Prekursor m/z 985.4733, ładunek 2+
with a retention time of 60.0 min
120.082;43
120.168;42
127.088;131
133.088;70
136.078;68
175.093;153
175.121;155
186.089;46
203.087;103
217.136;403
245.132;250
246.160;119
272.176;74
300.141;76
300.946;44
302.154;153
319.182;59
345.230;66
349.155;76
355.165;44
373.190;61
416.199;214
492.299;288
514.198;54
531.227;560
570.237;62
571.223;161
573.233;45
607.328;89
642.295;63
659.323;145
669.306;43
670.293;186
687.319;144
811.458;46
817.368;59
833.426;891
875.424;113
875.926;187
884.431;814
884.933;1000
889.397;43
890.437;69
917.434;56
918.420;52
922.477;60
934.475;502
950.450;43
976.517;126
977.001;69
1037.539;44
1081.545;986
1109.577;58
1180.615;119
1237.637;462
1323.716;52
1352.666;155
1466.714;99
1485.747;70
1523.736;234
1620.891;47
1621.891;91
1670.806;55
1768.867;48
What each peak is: [(175.121, "y1+ +R"), (246.160, "y2+ +A"), (345.230, "y3+ +V"), (492.299, "y4+ +F"), (607.328, "y5+ +D"), (833.426, "y7+ +PE"), (934.475, "y8+ +T"), (1081.545, "y9+ +F"), (1180.615, "y10+ +V"), (1237.637, "y11+ +G"), (1352.666, "y12+ +D"), (1466.714, "y13+ +N"), (1523.736, "y14+ +G"), (1670.806, "y15+ +F"), (884.431, "y16++ +P"), (203.087, "b2+ +AM"), (300.141, "b3+ +P"), (889.397, "b9+"), (875.424, "y16-H2O++"), (875.926, "y16-NH3++"), (175.093, "a2+"), (217.136, "internal PF-CO"), (245.132, "internal PF"), (302.154, "internal PFG"), (416.199, "internal PFGN"), (531.227, "internal PFGND"), (120.082, "immonium F"), (884.933, "y16++ isotope")]
Possible sequences:
#1 AMPFGNDGVFTPEDFVAR (99%)
Mods: none
Formula: C89H128N22O27S
Error: +14.2 ppm
Share of listed intensity explained: 76%
Cleavages seen: 15 of 17
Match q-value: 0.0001
Neutral mass: 1968.932 Da
Order taken from the database: A1-M2, P12-E13

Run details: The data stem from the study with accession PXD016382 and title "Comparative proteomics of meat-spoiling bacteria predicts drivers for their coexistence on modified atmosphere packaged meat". The sample: material: bacterial cells; medium: meat simulation medium; time: exponential growth phase. Enzyme: trypsin. Instrument: Q Exactive HF-X, HCD.